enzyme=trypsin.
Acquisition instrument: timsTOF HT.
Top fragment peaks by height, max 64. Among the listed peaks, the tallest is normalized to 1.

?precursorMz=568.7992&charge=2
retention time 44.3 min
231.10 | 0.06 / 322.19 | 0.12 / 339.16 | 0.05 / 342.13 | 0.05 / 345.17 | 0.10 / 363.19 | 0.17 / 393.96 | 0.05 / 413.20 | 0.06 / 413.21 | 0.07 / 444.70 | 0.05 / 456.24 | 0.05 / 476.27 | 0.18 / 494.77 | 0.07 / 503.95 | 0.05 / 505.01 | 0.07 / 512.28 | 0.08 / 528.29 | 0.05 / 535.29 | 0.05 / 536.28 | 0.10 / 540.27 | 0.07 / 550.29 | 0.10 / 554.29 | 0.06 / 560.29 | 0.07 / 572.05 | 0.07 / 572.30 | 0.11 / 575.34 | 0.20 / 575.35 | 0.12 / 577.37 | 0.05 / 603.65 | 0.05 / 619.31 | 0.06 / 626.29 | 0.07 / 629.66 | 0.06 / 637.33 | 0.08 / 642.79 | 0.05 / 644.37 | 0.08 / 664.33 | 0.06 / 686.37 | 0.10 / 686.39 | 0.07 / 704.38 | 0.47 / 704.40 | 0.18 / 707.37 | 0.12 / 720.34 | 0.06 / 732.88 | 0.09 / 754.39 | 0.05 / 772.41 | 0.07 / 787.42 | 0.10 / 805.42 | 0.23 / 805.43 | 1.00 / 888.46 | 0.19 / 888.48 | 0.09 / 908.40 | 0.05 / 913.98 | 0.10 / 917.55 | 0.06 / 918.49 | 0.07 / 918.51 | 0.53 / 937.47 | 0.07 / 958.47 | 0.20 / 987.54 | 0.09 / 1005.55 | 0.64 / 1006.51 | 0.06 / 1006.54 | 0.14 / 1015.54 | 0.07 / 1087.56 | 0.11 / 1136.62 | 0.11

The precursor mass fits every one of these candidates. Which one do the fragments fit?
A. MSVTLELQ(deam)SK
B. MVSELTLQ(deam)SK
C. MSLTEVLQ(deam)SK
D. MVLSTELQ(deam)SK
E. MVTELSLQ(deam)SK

Best fit: C
The number of matched b and y ions is 4 for A, 3 for B, 7 for C, 3 for D and 4 for E.

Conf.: 98%
Peaks accounted for: y7 805.43, y9 1005.55, y8 918.51, y6 704.38, y5 575.34, y4 476.27, y3 363.19, y3-H2O 345.17, y6-H2O 686.37, y7-H2O 787.42, y9-H2O 987.54, int TE 231.10